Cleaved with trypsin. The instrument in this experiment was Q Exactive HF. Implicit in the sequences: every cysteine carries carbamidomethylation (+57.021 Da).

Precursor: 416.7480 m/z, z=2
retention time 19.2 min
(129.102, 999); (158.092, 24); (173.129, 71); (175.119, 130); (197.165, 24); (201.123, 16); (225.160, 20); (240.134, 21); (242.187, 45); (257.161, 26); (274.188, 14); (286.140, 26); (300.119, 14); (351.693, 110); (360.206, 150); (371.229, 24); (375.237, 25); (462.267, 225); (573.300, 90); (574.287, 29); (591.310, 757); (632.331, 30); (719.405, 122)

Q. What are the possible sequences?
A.
1. LKESTVR | 0.99

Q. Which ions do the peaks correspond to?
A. 175.119 (y(1)+), 274.188 (y(2)+), 375.237 (y(3)+), 462.267 (y(4)+), 591.310 (y(5)+), 719.405 (y(6)+), 360.206 (y(6)++), 242.187 (b(2)+), 371.229 (b(3)+), 158.092 (y(1)-NH3+), 257.161 (y(2)-NH3+), 573.300 (y(5)-H2O+), 574.287 (y(5)-NH3+), 351.693 (y(6)-NH3++), 225.160 (b(2)-NH3+), 173.129 (int(TV-CO)), 201.123 (int(TV))

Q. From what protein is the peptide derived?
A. Sorting nexin-3 (SNX3, O60493), residues 62 to 68.